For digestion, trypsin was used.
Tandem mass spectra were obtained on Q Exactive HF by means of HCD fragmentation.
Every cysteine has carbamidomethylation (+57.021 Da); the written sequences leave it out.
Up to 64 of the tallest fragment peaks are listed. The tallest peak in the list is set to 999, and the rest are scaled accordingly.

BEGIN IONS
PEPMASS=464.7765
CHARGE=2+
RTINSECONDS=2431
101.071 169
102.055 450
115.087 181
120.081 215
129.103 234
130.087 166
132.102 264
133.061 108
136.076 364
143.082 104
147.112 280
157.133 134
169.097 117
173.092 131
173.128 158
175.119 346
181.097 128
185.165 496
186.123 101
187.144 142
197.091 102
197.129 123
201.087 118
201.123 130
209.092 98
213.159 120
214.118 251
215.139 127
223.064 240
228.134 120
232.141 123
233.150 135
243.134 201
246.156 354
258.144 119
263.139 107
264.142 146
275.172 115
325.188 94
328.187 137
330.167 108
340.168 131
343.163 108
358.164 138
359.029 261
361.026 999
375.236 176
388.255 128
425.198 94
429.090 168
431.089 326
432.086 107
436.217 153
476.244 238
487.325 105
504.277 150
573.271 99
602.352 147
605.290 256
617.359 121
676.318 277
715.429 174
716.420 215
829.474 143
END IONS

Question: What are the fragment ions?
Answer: 101.071 (imm. Q) | 129.103 (y1-H2O) | 130.087 (y1-NH3) | 147.112 (y1) | 186.123 (a2) | 197.091 (b2-NH3) | 214.118 (b2) | 258.144 (y2-NH3) | 275.172 (y2) | 388.255 (y3) | 425.198 (b4-NH3) | 487.325 (y4) | 602.352 (y5) | 715.429 (y6) | 829.474 (y7)

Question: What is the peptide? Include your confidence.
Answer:
1. VNLDVLQK (0.99)

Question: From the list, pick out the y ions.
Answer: y1, y2, y3, y4, y5, y6 and y7.